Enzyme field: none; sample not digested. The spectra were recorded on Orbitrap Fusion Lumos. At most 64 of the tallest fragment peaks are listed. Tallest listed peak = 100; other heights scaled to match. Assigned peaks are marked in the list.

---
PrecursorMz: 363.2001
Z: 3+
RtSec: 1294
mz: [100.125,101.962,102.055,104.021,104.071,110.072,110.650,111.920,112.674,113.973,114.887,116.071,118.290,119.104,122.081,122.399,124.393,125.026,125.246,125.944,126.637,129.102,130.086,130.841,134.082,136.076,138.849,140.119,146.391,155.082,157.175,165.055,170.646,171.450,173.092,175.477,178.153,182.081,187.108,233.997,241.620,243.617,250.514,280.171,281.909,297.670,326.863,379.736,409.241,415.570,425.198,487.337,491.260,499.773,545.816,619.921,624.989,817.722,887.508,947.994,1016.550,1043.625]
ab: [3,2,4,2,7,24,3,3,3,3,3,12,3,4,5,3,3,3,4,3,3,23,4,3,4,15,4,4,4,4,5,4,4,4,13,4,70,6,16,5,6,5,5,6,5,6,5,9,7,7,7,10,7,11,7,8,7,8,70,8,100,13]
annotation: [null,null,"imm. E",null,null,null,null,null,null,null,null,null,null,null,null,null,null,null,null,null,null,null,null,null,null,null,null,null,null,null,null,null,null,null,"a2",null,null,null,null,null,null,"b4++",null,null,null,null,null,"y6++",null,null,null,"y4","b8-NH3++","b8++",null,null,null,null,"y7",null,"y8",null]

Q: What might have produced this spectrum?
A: AEERDKRLA
How sure: near certain
Alternatives: none found

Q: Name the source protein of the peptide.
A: Small ribosomal subunit protein eS4, X isoform (RPS4X, P62701), residues 249 to 257 (shared; other genes: 2).